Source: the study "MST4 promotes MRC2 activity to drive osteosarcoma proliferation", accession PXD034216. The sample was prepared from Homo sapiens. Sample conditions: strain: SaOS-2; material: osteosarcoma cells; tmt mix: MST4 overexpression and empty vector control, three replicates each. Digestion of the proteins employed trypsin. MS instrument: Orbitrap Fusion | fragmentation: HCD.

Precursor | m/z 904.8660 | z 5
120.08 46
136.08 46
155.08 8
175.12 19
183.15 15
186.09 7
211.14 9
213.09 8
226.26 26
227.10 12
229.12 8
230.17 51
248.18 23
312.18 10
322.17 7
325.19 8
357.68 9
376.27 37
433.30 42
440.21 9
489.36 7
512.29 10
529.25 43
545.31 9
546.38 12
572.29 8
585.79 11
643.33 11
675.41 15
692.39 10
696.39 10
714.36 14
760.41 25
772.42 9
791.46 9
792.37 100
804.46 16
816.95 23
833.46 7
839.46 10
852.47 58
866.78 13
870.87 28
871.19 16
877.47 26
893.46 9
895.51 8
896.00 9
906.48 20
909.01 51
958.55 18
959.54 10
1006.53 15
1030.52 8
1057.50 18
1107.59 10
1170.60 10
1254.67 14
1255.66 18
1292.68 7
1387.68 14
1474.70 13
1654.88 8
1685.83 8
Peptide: [+229.1629]-QVFAENK[+229.1629]DEIALVLFGTDGTDNPLSGGDQYQNITVHR, probability 90%
Formula: C193[13C]8H313N51[15N]2O65
Calculated monoisotopic mass: 4519.3025 Da
Precursor error: -2.0 ppm
Share of listed intensity explained: 35%
Taxon: Homo sapiens
Neutral mass: 4519.294 Da
Residues the ladder does not order: Q1-E9, L14-L24, G26-Q29, Y30-I33, T34-V35
Explained peaks: y1 at 175.12; y2 at 312.18; y4 at 512.29; y8 at 1030.52; y12 at 1387.68; y13 at 1474.70; b9(2+) at 760.41; b10(2+) at 816.95; b11(2+) at 852.47; b12(2+) at 909.01; b13(2+) at 958.55; internal-NPL at 325.19; internal-DNPL at 440.21; imm F at 120.08; imm Y at 136.08; intact tag at 230.17